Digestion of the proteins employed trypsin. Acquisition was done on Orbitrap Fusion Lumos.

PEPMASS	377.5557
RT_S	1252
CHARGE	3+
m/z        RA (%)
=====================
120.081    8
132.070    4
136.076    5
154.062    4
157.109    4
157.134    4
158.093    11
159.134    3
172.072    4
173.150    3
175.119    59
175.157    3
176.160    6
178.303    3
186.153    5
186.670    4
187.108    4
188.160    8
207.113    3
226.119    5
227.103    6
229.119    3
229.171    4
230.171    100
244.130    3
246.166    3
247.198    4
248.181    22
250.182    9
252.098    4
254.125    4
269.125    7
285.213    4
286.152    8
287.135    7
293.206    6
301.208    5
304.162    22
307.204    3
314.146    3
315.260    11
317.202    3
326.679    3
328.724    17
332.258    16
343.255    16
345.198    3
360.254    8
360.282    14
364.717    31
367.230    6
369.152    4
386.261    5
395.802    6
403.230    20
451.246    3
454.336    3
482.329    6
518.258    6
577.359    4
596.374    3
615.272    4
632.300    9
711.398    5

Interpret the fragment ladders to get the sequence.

The neutral mass is 1129.645 Da for the 3+ precursor at m/z 377.5557.

Here is the y series, read from the C-terminus and starting from water plus a proton (19.018):
y1 175.119: +156.101 = R
y2 304.162: +129.043 = E
y3 403.230: +99.068 = V
y4 518.258: +115.028 = D
y5 632.300: +114.042 = N
Final y -> MH+: 498.35 = a gap that fits L/I + R, after taking off the terminal +229.16 (order open)

Result: <498.35>NDVER, incomplete where a mass is shown.

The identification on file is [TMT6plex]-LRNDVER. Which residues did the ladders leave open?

[TMT6plex]-LR weighs 498.348, for the gap of 498.35.
Peptide mass: 1129.641 Da (calculated).

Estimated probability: 99%
Explained peaks: {"y1-H2O": 157.109, "y1-NH3": 158.093, "y1": 175.119, "whole tag": 230.171, "b2^2+": 250.182, "y2-H2O": 286.152, "y2-NH3": 287.135, "y2": 304.162, "b3^2+": 307.204, "a1": 315.260, "b1": 343.255, "b4^2+": 364.717, "y3": 403.230, "b2-NH3": 482.329, "y4": 518.258, "b3-NH3": 596.374, "y5-NH3": 615.272, "y5": 632.300, "b4-NH3": 711.398}